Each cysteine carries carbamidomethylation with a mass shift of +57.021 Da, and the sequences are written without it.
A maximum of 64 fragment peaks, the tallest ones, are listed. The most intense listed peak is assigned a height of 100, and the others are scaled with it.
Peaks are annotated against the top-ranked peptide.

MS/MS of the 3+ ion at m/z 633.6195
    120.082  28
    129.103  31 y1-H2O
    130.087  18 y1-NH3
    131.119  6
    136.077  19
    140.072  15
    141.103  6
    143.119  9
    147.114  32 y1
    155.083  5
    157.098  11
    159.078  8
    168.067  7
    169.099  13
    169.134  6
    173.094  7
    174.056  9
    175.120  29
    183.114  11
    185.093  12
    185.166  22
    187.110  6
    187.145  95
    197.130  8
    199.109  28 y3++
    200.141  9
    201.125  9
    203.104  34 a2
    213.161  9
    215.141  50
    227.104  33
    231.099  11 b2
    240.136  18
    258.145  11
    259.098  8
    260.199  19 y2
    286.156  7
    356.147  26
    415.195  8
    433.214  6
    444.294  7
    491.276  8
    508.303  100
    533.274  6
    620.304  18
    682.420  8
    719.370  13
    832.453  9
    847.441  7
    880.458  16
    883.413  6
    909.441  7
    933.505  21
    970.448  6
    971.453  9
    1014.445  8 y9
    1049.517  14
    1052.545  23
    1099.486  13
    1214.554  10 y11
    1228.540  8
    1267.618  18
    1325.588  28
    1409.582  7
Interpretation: TEPEEVSIEDSAQSDLK with a sodium ion in place of a proton (+21.982 Da); the site is not settled
Confidence: uncertain, 40%
Other contenders: none

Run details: The sample analysed here came from Homo sapiens. Recorded for this sample: strain: Jurkat clone E6-1; material: cells; medium: RPMI-1640 with 10% FBS. Proteolysis was carried out with trypsin. The data come from Q Exactive. Multiply charged fragments may be listed at their singly charged m/z, since the data were charge-deconvoluted.